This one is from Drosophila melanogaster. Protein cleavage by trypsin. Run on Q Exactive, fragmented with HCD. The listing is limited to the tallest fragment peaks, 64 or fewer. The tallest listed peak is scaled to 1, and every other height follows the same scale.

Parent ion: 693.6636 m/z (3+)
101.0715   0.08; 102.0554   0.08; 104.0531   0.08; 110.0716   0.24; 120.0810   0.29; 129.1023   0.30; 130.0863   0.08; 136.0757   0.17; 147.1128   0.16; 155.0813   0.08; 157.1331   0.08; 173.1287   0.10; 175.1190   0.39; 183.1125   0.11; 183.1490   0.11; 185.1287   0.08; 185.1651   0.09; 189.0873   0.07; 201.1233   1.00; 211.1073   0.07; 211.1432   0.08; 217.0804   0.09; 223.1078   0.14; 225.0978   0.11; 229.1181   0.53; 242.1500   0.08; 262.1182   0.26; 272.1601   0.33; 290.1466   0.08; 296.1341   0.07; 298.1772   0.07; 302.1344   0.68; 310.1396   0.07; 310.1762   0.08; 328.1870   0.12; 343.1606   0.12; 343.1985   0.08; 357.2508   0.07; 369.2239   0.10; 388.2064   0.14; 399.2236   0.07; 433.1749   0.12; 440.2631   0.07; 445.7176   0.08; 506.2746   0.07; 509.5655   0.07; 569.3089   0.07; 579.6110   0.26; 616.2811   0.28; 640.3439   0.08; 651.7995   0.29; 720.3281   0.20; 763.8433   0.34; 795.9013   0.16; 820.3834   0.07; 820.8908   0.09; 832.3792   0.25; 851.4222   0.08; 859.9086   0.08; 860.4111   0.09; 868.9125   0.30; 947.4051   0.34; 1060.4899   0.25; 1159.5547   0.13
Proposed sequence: DLNPLSHAPEDDESLRDR
Probability: 0.99
Mods: none; Chemical formula: C85H135N27O34; Mass error: +1.2 ppm; Bond coverage: 11 of 17; Protein's organism: Drosophila melanogaster; Stretches of unproven order: D1-L2, P9-D11, E13-R16
Fragment annotation:
101.0715   0.08 [?]; 102.0554   0.08 [Imm-E]; 104.0531   0.08 [?]; 110.0716   0.24 [Imm-H]; 120.0810   0.29 [?]; 129.1023   0.30 [?]; 130.0863   0.08 [?]; 136.0757   0.17 [?]; 147.1128   0.16 [?]; 155.0813   0.08 [?]; 157.1331   0.08 [?]; 173.1287   0.10 [?]; 175.1190   0.39 [y1]; 183.1125   0.11 [?]; 183.1490   0.11 [?]; 185.1287   0.08 [?]; 185.1651   0.09 [?]; 189.0873   0.07 [?]; 201.1233   1.00 [a2]; 211.1073   0.07 [b2-H2O]; 211.1432   0.08 [?]; 217.0804   0.09 [?]; 223.1078   0.14 [?]; 225.0978   0.11 [?]; 229.1181   0.53 [b2]; 242.1500   0.08 [?]; 262.1182   0.26 [?]; 272.1601   0.33 [?]; 290.1466   0.08 [y2]; 296.1341   0.07 [internal SHA]; 298.1772   0.07 [internal PLS]; 302.1344   0.68 [?]; 310.1396   0.07 [?]; 310.1762   0.08 [?]; 328.1870   0.12 [?]; 343.1606   0.12 [b3]; 343.1985   0.08 [?]; 357.2508   0.07 [?]; 369.2239   0.10 [?]; 388.2064   0.14 [y6 2+]; 399.2236   0.07 [?]; 433.1749   0.12 [?]; 440.2631   0.07 [?]; 445.7176   0.08 [y7 2+]; 506.2746   0.07 [internal PLSHA]; 509.5655   0.07 [?]; 569.3089   0.07 [?]; 579.6110   0.26 [y15 3+]; 616.2811   0.28 [y10 2+]; 640.3439   0.08 [?]; 651.7995   0.29 [y11 2+]; 720.3281   0.20 [y12 2+]; 763.8433   0.34 [y13 2+]; 795.9013   0.16 [?]; 820.3834   0.07 [y14 2+]; 820.8908   0.09 [y14 2+ isotope]; 832.3792   0.25 [?]; 851.4222   0.08 [?]; 859.9086   0.08 [y15-H2O 2+]; 860.4111   0.09 [y15-H2O 2+ isotope]; 868.9125   0.30 [y15 2+]; 947.4051   0.34 [?]; 1060.4899   0.25 [?]; 1159.5547   0.13 [?]